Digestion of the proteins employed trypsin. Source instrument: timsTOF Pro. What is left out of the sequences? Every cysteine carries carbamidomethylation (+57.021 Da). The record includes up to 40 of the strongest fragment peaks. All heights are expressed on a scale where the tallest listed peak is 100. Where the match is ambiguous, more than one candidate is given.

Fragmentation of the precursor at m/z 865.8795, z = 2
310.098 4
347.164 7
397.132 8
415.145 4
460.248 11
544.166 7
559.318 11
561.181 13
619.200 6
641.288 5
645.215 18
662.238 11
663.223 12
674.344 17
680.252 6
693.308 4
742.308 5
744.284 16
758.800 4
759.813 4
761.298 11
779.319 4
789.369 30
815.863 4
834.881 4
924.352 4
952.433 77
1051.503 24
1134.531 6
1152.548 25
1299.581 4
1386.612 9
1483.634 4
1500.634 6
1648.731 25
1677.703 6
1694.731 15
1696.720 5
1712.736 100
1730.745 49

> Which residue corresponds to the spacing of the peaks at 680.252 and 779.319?
The gap comes to 99.067. The residue that fits is valine (V), residue mass 99.068.

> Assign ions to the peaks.
ion	m/z
y3	347.164
y4	460.248
y5	559.318
y6	674.344
y7	789.369
y8	952.433
y9	1051.503
y10	1152.548
y11	1299.581
y12	1386.612
b6	680.252
b7	779.319
y10-H2O	1134.531
y11-H2O^2	641.288
y13-H2O	1483.634
b4-NH3	415.145
b6-H2O	662.238
b6-NH3	663.223
p	1730.745

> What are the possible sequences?
QTDSM[Oxidation]TVYDDVLDGR - confident

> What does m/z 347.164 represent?
m/z 347.164 is due to y3, that is, the last 3 residues (DGR), charge 1+.